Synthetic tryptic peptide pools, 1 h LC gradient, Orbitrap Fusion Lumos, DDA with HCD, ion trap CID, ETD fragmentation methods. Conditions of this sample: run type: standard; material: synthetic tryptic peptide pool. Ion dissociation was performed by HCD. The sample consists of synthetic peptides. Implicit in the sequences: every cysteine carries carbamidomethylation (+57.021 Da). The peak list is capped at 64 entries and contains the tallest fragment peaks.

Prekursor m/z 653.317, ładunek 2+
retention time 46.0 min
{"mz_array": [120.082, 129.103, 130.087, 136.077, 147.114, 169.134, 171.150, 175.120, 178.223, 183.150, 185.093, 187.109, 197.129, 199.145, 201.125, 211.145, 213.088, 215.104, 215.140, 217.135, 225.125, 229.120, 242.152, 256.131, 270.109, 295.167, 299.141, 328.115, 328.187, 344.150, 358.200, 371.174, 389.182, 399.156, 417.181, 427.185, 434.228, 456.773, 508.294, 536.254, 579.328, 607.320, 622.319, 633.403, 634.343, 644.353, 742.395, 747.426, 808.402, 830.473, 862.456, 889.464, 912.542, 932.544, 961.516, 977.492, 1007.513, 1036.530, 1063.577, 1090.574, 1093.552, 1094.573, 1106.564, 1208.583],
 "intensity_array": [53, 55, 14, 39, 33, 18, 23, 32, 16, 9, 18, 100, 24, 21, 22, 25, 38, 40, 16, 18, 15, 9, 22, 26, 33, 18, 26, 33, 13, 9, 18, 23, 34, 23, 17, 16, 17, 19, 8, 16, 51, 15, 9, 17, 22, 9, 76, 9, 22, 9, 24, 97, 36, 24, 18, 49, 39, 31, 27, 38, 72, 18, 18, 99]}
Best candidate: PDGFFYAYVAR (90%)
Modified residues: none | Formula: C64H84N14O16 | Intensity explained: 39% | Bonds covered: 8 of 10 | Observed mass: 1304.619 Da | Order not shown by the fragments: Y8-A10
Fragment matches: {"y1": 175.120, "y4": 508.294, "y5": 579.328, "y6": 742.395, "y7": 889.464, "y8": 1036.530, "y9": 1093.552, "y10": 1208.583, "b2": 213.088, "b3": 270.109, "b4": 417.181, "a2": 185.093, "a4": 389.182, "immonium F": 120.082, "immonium Y": 136.077, "y9 M+1": 1094.573}